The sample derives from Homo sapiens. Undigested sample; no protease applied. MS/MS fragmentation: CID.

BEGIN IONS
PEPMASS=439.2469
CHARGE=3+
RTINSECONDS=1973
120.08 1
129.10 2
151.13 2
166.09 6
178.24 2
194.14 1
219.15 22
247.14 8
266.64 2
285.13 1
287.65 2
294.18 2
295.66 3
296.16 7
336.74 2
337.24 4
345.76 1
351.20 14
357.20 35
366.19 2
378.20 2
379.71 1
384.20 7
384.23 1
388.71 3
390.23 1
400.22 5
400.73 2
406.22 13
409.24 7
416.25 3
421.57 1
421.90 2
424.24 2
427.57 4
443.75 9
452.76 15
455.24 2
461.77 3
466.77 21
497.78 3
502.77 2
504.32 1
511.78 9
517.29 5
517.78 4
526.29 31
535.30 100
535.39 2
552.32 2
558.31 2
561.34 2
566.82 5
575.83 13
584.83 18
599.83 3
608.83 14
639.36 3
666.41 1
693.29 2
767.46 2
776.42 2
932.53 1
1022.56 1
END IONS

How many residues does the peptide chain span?
11 residues in total.

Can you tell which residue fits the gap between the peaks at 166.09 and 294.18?
That is a gap of 128.09, so it matches lysine (K) (residue mass 128.09).

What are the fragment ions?
| m/z | ion |
|---|---|
| 166.09 | y(1) +F |
| 294.18 | y(2) +K |
| 504.32 | y(4) +PI |
| 561.34 | y(5) +G |
| 416.25 | y(7)^2 +NR |
| 932.53 | y(8) +T |
| 466.77 | y(8)^2 |
| 535.30 | y(9)^2 +H |
| 357.20 | y(9)^3 |
| 608.83 | y(10)^2 +F |
| 406.22 | y(10)^3 |
| 247.14 | b(2) +VF |
| 384.20 | b(3) +H |
| 378.20 | b(6)^2 +TNR |
| 455.24 | b(8)^2 +GP |
| 1022.56 | b(9) +I |
| 511.78 | b(9)^2 |
| 575.83 | b(10)^2 +K |
| 526.29 | y(9)-18^2 |
| 599.83 | y(10)-18^2 |
| 366.19 | b(3)-18 |
| 502.77 | b(9)-18^2 |
| 566.82 | b(10)-18^2 |
| 219.15 | a(2) |
| 285.13 | internal-FH |
| 120.08 | immonium F |

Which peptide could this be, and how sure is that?
VFHTNRGPIKF
Conf.: near certain, 99%